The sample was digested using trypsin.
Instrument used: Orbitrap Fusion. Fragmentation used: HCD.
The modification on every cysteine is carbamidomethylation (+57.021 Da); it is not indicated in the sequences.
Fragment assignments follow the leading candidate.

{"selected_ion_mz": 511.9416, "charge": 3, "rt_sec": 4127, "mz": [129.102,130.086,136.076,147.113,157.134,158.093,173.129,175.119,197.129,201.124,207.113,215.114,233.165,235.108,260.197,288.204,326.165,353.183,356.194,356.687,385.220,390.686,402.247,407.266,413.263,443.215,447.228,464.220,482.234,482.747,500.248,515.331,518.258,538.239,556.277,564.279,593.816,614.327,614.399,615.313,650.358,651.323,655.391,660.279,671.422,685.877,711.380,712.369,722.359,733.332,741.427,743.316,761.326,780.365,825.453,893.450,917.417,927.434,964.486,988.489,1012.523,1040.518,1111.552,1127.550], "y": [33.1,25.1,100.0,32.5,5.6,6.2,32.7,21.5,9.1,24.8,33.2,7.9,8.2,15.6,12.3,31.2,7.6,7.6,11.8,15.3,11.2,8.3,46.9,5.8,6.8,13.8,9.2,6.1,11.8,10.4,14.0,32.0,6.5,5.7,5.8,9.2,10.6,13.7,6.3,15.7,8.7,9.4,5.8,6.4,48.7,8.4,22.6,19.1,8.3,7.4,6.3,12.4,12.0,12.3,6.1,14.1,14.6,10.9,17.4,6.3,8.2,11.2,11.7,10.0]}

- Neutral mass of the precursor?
  The neutral mass is 1532.803 Da, from (m/z − 1.00728) × 3.

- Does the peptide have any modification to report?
  No modification to report.

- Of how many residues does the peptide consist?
  Peptide length = 12 residues.

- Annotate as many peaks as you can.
  129.10: y1-H2O
130.09: y1-NH3
136.08: Y immonium
147.11: y1
207.11: a2
235.11: b2
260.20: y2
407.27: y3
443.22: b7^2+
538.24: HRED internal
564.28: b9^2+
593.82: y9^2+
650.36: y10^2+
685.88: y11^2+
1127.55: b9

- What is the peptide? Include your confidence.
  YAIHREDIEFIK, probability 99%

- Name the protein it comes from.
  Uncharacterized protein (HMPREF0397_1381, D5RDU6), residues 123 to 134.

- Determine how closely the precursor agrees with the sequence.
  The computed m/z is 511.9402; the error is therefore +2.8 ppm.

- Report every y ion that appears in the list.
  y1, y2, y3, y9, y10 and y11.

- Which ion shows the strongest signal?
  m/z 136.076 is labelled Y immonium, which refers to the immonium ion of tyrosine.